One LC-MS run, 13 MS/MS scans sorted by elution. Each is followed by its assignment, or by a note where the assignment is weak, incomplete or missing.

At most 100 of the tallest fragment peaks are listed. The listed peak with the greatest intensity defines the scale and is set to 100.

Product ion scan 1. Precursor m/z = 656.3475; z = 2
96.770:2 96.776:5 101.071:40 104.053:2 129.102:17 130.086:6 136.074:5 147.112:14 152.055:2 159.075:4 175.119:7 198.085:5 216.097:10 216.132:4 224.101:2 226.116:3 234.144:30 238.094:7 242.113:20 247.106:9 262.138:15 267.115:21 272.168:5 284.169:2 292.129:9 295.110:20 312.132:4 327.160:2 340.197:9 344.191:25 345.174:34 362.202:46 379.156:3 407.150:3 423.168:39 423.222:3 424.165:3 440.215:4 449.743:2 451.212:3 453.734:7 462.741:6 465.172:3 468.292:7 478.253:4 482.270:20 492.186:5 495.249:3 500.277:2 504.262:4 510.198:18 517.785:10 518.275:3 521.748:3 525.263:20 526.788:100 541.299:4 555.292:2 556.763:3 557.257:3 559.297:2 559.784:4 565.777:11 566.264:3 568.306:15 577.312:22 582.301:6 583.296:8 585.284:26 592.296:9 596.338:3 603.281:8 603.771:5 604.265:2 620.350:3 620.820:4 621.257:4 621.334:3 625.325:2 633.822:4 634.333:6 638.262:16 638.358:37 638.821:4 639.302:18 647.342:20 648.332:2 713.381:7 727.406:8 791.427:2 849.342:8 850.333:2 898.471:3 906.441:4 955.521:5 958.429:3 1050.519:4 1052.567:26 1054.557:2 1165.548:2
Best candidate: ASTPGK[Carbamidomethyl]KPPEDK (likely)
Measured neutral mass: 1310.680 Da
Matched peaks: 129.102 = y1-H2O, 130.086 = y1-NH3, 147.112 = y1, 159.075 = b2, 242.113 = b3-H2O, 262.138 = y2, 340.197 = internal PGK[Carbamidomethyl], 468.292 = internal PGK[Carbamidomethyl]K, 517.785 = y9-H2O^2, 518.275 = y9-NH3^2, 526.788 = y9^2, 568.306 = y10-H2O^2, 577.312 = y10^2, 583.296 = b11^2, 585.284 = y5, 647.342 = prec-H2O^2, 713.381 = y6, 727.406 = b7, 955.521 = y8, 1052.567 = y9

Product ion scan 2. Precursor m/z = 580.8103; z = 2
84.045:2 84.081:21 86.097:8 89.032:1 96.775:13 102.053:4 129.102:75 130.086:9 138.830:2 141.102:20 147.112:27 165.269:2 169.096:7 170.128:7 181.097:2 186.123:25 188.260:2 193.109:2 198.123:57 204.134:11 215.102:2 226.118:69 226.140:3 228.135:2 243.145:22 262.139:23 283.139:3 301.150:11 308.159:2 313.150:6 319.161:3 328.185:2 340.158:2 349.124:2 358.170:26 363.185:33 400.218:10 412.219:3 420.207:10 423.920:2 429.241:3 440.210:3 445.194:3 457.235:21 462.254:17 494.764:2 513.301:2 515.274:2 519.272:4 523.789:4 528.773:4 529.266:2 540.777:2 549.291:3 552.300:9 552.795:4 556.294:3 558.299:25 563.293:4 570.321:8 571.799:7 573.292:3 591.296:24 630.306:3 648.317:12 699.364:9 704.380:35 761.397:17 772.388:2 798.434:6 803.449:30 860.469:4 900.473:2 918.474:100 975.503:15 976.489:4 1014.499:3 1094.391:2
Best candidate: GK[Carbamidomethyl]DVIEVTDK (unlikely) or [Carbamidomethyl]-GKDVIEVTDK (unlikely)
Measured neutral mass: 1159.606 Da
Matched peaks, taking the likeliest candidate: 84.045 = Imm-E-H2O, 84.081 = Imm-K-NH3, 86.097 = Imm-L/I, 102.053 = Imm-E, 129.102 = y1-H2O, 130.086 = y1-NH3, 147.112 = y1, 215.102 = internal DV, 226.118 = b2-NH3, 243.145 = b2, 262.139 = y2, 301.150 = internal K[Carbamidomethyl]D, 328.185 = internal DVI, 340.158 = b3-H2O, 358.170 = b3, 363.185 = y3, 400.218 = internal K[Carbamidomethyl]DV, 429.241 = a4, 440.210 = b4-NH3, 445.194 = internal EVTD, 457.235 = b4, 462.254 = y4, 513.301 = internal K[Carbamidomethyl]DVI, 552.300 = y9^2, 570.321 = b5, 571.799 = prec-H2O^2, 591.296 = y5, 699.364 = b6, 704.380 = y6, 798.434 = b7, 803.449 = y7, 900.473 = y8-H2O, 918.474 = y8, 1014.499 = b9

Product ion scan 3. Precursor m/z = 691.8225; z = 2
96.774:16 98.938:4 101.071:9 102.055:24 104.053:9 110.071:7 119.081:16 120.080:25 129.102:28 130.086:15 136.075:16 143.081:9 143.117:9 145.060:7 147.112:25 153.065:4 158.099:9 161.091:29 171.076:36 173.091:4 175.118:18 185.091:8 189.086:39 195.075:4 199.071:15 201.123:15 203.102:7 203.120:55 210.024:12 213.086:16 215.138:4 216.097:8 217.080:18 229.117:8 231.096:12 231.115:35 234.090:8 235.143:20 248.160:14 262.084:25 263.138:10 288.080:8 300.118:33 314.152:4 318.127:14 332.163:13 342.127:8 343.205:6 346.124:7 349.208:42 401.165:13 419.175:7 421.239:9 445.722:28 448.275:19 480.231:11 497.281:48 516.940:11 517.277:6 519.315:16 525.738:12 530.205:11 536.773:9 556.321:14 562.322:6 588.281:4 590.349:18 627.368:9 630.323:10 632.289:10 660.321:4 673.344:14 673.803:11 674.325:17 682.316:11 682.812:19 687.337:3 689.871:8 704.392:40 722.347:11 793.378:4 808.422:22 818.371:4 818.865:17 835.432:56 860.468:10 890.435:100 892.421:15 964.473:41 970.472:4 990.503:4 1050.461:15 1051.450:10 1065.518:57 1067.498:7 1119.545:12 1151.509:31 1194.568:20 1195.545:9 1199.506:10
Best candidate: MVTC[Carbamidomethyl]PAC[Carbamidomethyl]GTASVK at M+1 (probable)
Measured neutral mass: 1381.630 Da (M+1 peak)
Order not fixed by the main ion series: M1-V2, G8-V12
Matched peaks: 104.053 = Imm-M, 129.102 = y1-H2O, 130.086 = y1-NH3, 147.112 = y1, 203.120 = a2, 231.115 = b2, 314.152 = b3-H2O, 332.163 = b3, 445.722 = y9^2, 525.738 = y10^2, 562.322 = y6, 682.316 = prec-H2O^2, 682.812 = prec-H2O^2 iso1, 722.347 = y7, 793.378 = y8, 890.435 = y9, 1050.461 = y10, 1151.509 = y11

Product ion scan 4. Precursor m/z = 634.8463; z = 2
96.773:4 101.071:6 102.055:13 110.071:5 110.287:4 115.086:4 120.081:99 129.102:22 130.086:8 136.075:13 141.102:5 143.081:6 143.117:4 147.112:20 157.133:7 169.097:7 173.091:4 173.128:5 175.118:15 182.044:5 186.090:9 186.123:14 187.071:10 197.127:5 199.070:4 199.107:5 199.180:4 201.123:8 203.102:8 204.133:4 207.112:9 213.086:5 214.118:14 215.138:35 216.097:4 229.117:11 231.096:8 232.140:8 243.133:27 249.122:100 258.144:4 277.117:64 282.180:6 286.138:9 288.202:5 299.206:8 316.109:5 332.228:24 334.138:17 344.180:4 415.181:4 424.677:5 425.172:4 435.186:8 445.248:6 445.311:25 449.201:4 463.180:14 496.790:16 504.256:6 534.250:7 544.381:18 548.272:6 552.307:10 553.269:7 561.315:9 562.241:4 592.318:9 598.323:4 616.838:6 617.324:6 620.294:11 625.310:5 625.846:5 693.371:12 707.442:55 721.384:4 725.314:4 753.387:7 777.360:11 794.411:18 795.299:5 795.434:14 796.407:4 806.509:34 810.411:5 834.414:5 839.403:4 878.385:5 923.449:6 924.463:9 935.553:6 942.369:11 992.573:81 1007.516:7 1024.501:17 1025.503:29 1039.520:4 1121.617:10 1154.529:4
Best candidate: FEGEVYVLK[Carbamidomethyl]K (likely)
Measured neutral mass: 1267.678 Da
Matched peaks: 102.055 = Imm-E, 120.081 = Imm-F, 129.102 = y1-H2O, 130.086 = y1-NH3, 136.075 = Imm-Y, 147.112 = y1, 187.071 = internal EG, 201.123 = internal EV-CO, 229.117 = internal EV, 249.122 = a2, 277.117 = b2, 286.138 = internal GEV, 299.206 = internal LK[Carbamidomethyl], 332.228 = y2, 334.138 = b3, 415.181 = internal EGEV, 435.186 = a4, 445.311 = y3, 449.201 = internal GEVY, 463.180 = b4, 496.790 = y8^2, 544.381 = y4, 552.307 = y9-H2O^2, 561.315 = y9^2, 625.846 = prec-H2O^2, 707.442 = y5, 725.314 = b6, 806.509 = y6, 935.553 = y7, 992.573 = y8, 1121.617 = y9

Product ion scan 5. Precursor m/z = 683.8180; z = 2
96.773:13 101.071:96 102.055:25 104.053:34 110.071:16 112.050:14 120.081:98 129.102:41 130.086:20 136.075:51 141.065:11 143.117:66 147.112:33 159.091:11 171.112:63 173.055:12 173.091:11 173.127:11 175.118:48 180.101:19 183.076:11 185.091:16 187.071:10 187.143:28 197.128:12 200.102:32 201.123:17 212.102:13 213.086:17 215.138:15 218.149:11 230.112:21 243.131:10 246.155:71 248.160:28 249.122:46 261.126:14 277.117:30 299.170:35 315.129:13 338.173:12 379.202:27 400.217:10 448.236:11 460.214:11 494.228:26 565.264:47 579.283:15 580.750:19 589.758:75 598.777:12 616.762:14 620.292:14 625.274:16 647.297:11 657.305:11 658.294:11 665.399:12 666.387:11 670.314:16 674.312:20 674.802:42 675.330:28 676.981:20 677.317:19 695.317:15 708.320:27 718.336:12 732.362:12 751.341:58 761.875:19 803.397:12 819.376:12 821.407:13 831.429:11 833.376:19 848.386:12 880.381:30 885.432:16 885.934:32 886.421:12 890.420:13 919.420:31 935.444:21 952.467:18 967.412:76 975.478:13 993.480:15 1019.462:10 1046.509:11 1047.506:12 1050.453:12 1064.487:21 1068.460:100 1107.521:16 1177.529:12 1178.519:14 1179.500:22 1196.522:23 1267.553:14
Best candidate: VAQTSEWADMTK (confident)
Precursor error: -1.5 ppm
Measured neutral mass: 1365.621 Da
Order not fixed by the main ion series: none
Matched peaks: 101.071 = Imm-Q, 102.055 = Imm-E, 104.053 = Imm-M, 129.102 = y1-H2O, 130.086 = y1-NH3, 143.117 = a2, 147.112 = y1, 159.091 = Imm-W, 171.112 = b2, 248.160 = y2, 299.170 = b3, 379.202 = y3, 400.217 = b4, 494.228 = y4, 565.264 = y5, 589.758 = y10-H2O^2, 625.274 = y11-H2O^2, 751.341 = y6, 880.381 = y7, 967.412 = y8, 1050.453 = y9-H2O, 1068.460 = y9, 1178.519 = y10-H2O, 1179.500 = y10-NH3, 1196.522 = y10, 1267.553 = y11

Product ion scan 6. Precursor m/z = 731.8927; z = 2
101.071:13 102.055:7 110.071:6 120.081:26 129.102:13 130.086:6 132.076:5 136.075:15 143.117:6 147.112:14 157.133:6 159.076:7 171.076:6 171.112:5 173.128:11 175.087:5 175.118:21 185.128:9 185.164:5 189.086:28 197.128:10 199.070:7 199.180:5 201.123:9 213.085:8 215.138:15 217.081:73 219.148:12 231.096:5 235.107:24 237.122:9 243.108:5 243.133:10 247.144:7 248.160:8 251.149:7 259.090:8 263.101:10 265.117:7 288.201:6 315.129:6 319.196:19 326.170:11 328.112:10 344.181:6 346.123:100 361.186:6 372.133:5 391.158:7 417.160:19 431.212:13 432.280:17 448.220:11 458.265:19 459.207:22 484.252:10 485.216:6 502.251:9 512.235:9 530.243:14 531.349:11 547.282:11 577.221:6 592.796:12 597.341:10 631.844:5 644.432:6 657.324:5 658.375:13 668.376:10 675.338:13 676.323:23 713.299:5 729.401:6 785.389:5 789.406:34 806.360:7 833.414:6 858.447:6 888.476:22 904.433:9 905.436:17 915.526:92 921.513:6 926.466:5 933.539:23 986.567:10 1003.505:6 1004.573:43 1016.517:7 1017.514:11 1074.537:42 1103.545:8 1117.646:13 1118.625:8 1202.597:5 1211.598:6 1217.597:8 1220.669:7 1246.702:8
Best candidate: SEEIAW[Oxidation]SIVIATK (likely)
Measured neutral mass: 1461.771 Da
Matched peaks: 102.055 = Imm-E, 129.102 = y1-H2O, 130.086 = y1-NH3, 147.112 = y1, 157.133 = internal IA-CO, 173.128 = internal SI-CO, 185.128 = internal IA, 189.086 = a2, 199.070 = b2-H2O, 201.123 = internal SI, 215.138 = internal EI-CO, 217.081 = b2, 231.096 = internal EE-CO, 243.133 = internal EI, 248.160 = y2, 259.090 = internal EE, 319.196 = y3, 328.112 = b3-H2O, 346.123 = b3, 431.212 = a4, 432.280 = y4, 458.265 = y8-H2O^2, 459.207 = b4, 502.251 = a5, 512.235 = b5-H2O, 530.243 = b5, 531.349 = y5, 644.432 = y6, 915.526 = y8-H2O, 933.539 = y8, 986.567 = y9-H2O, 1004.573 = y9, 1117.646 = y10, 1246.702 = y11

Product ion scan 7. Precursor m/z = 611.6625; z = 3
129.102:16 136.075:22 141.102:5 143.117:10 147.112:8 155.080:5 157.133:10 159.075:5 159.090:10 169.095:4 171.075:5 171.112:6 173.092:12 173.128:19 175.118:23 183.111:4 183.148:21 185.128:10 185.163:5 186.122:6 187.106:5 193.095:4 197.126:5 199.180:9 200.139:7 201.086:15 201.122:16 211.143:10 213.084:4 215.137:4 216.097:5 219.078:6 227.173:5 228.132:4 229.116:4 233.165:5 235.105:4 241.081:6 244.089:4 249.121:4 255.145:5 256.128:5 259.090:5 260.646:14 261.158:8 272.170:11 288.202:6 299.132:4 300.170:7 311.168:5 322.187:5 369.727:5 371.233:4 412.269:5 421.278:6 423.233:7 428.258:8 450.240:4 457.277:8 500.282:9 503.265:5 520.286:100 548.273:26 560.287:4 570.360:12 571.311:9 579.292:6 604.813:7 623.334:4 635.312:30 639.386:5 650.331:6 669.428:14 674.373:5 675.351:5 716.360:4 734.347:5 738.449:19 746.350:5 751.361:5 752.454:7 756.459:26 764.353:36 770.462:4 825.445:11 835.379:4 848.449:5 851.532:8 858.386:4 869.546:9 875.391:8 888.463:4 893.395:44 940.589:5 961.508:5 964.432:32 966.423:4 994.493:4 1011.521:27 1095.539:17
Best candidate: LSK[Carbamidomethyl]ALVSLAEEDPTFR (possible) or [Carbamidomethyl]-LSKALVSLAEEDPTFR (unlikely)
Measured neutral mass: 1831.966 Da
Matched peaks, taking the likeliest candidate: 157.133 = internal AL-CO, 169.095 = internal VS-H2O, 173.092 = internal AE-CO, 173.128 = a2, 175.118 = y1, 183.111 = b2-H2O, 185.128 = internal AL, 187.106 = internal VS, 201.086 = internal AE, 201.122 = b2, 213.084 = internal DP, 241.081 = internal EE-H2O, 249.121 = internal TF, 259.090 = internal EE, 260.646 = y4^2, 322.187 = y2, 369.727 = b7-H2O^2, 423.233 = y3, 457.277 = b4, 520.286 = y4, 570.360 = b5, 635.312 = y5, 669.428 = b6, 738.449 = b7-H2O, 746.350 = y6-H2O, 756.459 = b7, 764.353 = y6, 851.532 = b8-H2O, 869.546 = b8, 875.391 = y7-H2O, 893.395 = y7, 964.432 = y8

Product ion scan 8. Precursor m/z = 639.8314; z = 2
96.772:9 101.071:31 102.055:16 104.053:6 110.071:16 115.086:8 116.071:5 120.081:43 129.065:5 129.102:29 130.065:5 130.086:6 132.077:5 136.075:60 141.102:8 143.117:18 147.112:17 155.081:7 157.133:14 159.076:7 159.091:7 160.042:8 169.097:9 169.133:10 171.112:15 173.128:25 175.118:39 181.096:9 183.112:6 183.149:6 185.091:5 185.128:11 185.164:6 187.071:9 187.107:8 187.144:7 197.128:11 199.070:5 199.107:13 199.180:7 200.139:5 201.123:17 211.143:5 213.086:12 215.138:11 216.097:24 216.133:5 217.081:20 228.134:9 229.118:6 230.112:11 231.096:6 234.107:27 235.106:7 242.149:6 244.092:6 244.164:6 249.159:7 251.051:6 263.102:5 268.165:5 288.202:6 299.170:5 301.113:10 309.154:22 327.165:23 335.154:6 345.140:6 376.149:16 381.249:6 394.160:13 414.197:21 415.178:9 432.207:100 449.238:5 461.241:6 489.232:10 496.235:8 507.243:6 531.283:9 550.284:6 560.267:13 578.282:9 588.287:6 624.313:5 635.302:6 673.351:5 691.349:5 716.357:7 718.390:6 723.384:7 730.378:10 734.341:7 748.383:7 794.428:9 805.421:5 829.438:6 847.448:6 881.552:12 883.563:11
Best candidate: ETYIALGVPTQS (confident)
Precursor error: -1.6 ppm
Measured neutral mass: 1277.648 Da
Order not fixed by the main ion series: E1-T2, L6-G7, Q11-S12
Matched peaks: 101.071 = Imm-Q, 102.055 = a1, 136.075 = Imm-Y, 213.086 = b2-H2O, 216.097 = y2-H2O, 217.081 = y2-NH3, 231.096 = b2, 234.107 = y2, 242.149 = internal ALG, 309.154 = internal PTQ-H2O, 327.165 = internal PTQ, 335.154 = y3, 376.149 = b3-H2O, 394.160 = b3, 414.197 = y4-H2O, 415.178 = y4-NH3, 432.207 = y4, 449.238 = internal TYIA, 489.232 = b4-H2O, 507.243 = b4, 550.284 = a5, 560.267 = b5-H2O, 578.282 = b5, 673.351 = b6-H2O, 730.378 = b7-H2O, 748.383 = b7, 829.438 = b8-H2O, 847.448 = b8

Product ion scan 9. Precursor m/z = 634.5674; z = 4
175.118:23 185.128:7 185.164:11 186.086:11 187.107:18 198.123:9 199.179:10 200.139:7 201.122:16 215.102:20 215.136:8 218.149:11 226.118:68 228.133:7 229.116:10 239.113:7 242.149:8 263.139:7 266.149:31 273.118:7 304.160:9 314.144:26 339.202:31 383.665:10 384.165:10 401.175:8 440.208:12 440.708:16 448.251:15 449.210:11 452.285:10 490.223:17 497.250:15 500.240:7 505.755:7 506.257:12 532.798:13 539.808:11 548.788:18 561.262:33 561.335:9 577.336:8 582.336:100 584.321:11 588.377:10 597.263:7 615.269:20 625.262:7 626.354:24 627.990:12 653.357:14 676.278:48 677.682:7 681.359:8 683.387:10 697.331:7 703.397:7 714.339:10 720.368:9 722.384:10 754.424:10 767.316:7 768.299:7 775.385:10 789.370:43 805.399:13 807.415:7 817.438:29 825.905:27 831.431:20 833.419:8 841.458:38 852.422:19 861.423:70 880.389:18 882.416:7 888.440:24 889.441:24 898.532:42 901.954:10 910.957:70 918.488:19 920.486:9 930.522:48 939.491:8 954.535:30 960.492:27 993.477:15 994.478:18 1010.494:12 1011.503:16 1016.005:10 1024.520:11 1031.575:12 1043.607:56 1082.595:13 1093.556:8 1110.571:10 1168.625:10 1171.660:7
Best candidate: VDSGQQVVATEDHHILEDITTAR at M+1 (confident)
Measured neutral mass: 2534.240 Da (M+1 peak)
Order not fixed by the main ion series: V1-D2, S3-Q5, E11-D12, E17-D18, T20-A22
Matched peaks: 175.118 = y1, 187.107 = a2, 215.102 = b2, 273.118 = internal SGQ, 314.144 = internal GQQ, 401.175 = internal SGQQ, 448.251 = y4, 561.335 = y5, 597.263 = b6-H2O, 615.269 = b6, 653.357 = y11^2, 714.339 = b7, 775.385 = y13^2, 805.399 = y7, 825.905 = y14^2, 852.422 = y15-H2O^2, 861.423 = y15^2, 901.954 = y16-H2O^2, 910.957 = y16^2, 918.488 = y8, 960.492 = y17^2, 1016.005 = y18-NH3^2, 1024.520 = y18^2, 1031.575 = y9, 1168.625 = y10

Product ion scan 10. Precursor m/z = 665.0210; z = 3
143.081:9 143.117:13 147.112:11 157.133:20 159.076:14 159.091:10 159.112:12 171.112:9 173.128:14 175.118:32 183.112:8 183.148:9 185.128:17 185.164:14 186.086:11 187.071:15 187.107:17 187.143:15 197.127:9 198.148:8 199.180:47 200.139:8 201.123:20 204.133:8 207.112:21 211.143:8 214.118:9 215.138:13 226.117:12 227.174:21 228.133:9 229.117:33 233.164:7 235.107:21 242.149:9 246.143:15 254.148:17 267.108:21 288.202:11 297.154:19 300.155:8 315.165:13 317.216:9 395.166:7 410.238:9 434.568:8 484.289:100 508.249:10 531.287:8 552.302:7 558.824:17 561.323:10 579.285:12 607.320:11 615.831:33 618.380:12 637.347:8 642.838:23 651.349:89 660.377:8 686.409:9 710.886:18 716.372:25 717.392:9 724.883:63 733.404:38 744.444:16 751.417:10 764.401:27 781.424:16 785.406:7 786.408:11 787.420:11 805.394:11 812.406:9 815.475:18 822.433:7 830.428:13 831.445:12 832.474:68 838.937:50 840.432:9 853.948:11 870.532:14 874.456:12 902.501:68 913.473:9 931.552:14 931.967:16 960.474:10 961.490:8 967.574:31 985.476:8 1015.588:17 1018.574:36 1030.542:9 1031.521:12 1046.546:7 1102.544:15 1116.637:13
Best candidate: HEGAIAK[Carbamidomethyl]PQLQAFLDANL (probable)
Precursor error: -0.9 ppm
Measured neutral mass: 1992.041 Da
Order not fixed by the main ion series: H1-E2, G3-A4, P8-Q11, N17-L18
Matched peaks: 228.133 = y2-H2O, 229.117 = y2-NH3, 242.149 = internal GAI, 246.143 = y2, 267.108 = b2, 300.155 = y3-NH3, 395.166 = b4, 508.249 = b5, 579.285 = b6, 607.320 = b11-NH3^2, 615.831 = b11^2, 642.838 = b12-NH3^2, 651.349 = b12^2, 716.372 = b13-NH3^2, 724.883 = b13^2, 764.401 = b7, 781.424 = b14^2, 830.428 = b15-NH3^2, 838.937 = b15^2, 874.456 = b16^2

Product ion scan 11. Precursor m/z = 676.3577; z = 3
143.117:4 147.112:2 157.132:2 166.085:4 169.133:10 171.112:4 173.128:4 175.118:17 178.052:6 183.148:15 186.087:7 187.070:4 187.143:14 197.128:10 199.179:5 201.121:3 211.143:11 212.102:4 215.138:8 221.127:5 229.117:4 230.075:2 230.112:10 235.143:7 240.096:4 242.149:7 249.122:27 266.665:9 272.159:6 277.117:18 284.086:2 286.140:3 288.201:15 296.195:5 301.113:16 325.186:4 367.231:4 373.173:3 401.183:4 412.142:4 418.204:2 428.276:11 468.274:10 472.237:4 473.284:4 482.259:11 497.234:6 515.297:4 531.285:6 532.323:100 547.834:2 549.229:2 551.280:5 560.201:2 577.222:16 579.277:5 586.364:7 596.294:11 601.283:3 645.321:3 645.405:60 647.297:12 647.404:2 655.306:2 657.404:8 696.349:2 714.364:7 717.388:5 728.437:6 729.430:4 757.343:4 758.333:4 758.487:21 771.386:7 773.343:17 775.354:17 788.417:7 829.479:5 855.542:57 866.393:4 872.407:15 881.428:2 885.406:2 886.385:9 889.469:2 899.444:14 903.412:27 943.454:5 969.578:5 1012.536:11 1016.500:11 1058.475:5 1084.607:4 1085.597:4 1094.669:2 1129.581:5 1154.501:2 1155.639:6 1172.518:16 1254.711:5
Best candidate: FEN[Deamidated]GQPVVADNPIIPFIR (probable)
Precursor error: -0.5 ppm
Measured neutral mass: 2026.051 Da
Order not fixed by the main ion series: F1-E2, N3-Q5, P6-V7, P15-F16
Matched peaks: 143.117 = internal VA-CO, 169.133 = internal PV-CO, 171.112 = internal VA, 175.118 = y1, 183.148 = internal PI-CO, 186.087 = internal GQ, 187.070 = internal AD, 197.128 = internal PV, 211.143 = internal PI, 212.102 = internal NP, 230.075 = internal DN, 249.122 = a2, 266.665 = y4^2, 277.117 = b2, 286.140 = internal VAD, 288.201 = y2, 296.195 = internal PVV, 301.113 = internal N[Deamidated]GQ, 325.186 = internal QPV, 367.231 = internal PVVA, 428.276 = y7^2, 482.259 = internal PVVAD, 515.297 = y4-NH3, 532.323 = y4, 549.229 = a5, 560.201 = b5-NH3, 577.222 = b5, 645.405 = y5, 758.487 = y6, 773.343 = b7, 855.542 = y7, 872.407 = b8, 943.454 = b9, 969.578 = y8, 1058.475 = b10, 1084.607 = y9, 1154.501 = b11-H2O, 1155.639 = y10, 1172.518 = b11, 1254.711 = y11

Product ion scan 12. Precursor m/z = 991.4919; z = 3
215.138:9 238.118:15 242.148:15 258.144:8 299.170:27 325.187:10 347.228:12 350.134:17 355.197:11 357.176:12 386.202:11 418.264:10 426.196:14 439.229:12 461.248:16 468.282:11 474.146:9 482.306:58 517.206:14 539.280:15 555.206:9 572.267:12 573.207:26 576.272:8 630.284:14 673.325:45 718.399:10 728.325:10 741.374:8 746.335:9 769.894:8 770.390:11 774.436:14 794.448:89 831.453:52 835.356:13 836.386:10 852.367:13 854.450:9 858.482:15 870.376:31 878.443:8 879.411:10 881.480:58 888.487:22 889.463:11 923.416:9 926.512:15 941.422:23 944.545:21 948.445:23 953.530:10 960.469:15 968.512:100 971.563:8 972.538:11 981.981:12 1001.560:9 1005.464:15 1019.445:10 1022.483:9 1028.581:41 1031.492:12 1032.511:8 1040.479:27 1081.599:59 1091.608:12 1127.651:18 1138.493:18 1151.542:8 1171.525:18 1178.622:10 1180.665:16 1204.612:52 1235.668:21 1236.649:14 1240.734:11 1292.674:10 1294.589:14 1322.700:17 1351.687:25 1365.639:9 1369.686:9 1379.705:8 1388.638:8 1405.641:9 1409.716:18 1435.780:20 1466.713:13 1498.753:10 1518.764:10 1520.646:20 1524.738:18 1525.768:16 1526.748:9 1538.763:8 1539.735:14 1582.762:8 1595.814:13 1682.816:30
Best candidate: VDGDGEPTVAVM[Oxidation]SFDPSAVLSSPTNPPLR at M+1 (probable)
Measured neutral mass: 2971.454 Da (M+1 peak)
Order not fixed by the main ion series: V1-E6, P7-V9, M12-D15, P16-A18, P23-N25, P26-R29
Matched peaks: 258.144 = internal SAV, 350.134 = internal SFD, 355.197 = internal PSAV, 468.282 = internal PTVAV, 482.306 = y4, 555.206 = b6-H2O, 573.207 = b6, 718.399 = y14^2, 794.448 = y7, 852.367 = b9-H2O, 870.376 = b9, 881.480 = y8, 923.416 = b10-H2O, 941.422 = b10, 968.512 = y9, 1022.483 = b11-H2O, 1040.479 = b11, 1081.599 = y10, 1180.665 = y11, 1435.780 = y14

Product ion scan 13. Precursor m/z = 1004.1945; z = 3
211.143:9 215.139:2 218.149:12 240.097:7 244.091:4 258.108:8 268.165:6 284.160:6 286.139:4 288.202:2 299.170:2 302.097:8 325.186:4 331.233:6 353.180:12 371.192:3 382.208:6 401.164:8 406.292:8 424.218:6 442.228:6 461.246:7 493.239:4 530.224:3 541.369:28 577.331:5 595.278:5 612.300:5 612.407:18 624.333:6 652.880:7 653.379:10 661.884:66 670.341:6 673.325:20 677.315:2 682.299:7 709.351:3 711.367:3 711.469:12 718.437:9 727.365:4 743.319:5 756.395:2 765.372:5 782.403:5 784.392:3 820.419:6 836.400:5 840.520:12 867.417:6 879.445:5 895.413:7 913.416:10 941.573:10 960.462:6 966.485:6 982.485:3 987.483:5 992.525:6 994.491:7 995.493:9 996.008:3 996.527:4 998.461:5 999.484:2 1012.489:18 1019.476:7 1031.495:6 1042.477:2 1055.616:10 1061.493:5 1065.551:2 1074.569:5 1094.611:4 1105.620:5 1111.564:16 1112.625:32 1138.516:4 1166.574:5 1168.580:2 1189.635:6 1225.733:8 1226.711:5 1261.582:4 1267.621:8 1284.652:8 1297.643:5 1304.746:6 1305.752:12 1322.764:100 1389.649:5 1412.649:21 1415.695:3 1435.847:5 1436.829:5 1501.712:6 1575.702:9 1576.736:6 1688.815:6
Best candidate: EQLAS[Formyl]LGGEVVGEDYLPLGNTEVAPIIAK (probable)
Precursor error: +2.3 ppm
Measured neutral mass: 3009.562 Da
Order not fixed by the main ion series: E1-Q2, S5-L6, P25-I26, A28-K29
Matched peaks: 211.143 = internal LP, 218.149 = y2, 240.097 = b2-H2O, 244.091 = internal GGE, 258.108 = b2, 268.165 = internal PLG, 286.139 = internal S[Formyl]LG, 302.097 = internal GED, 331.233 = y3, 353.180 = b3-H2O, 371.192 = b3, 382.208 = internal PLGN, 401.164 = internal VGED, 424.218 = b4-H2O, 442.228 = b4, 541.369 = y5, 612.300 = internal PLGNTE, 612.407 = y6, 652.880 = y13-H2O^2, 653.379 = y13-NH3^2, 661.884 = y13^2, 670.341 = b6, 709.351 = b7-H2O, 711.469 = y7, 718.437 = y14^2, 727.365 = b7, 784.392 = b8, 840.520 = y8, 895.413 = b9-H2O, 913.416 = b9, 941.573 = y9, 994.491 = b10-H2O, 995.493 = b10-H2O iso1, 1012.489 = b10, 1055.616 = y10, 1094.611 = y11-H2O, 1111.564 = b11, 1112.625 = y11, 1168.580 = b12, 1225.733 = y12, 1297.643 = b13, 1304.746 = y13-H2O, 1305.752 = y13-NH3, 1322.764 = y13, 1412.649 = b14, 1435.847 = y14, 1575.702 = b15, 1688.815 = b16

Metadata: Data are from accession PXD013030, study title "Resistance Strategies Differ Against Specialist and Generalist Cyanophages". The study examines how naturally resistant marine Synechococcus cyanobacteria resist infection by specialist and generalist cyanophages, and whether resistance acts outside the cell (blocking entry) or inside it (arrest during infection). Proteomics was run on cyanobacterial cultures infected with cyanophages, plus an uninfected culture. The sample: organism: Synechococcus; treatment: cyanophage infection. The digesting enzyme was trypsin. Spectra were acquired by HCD fragmentation; the instrument was Q Exactive.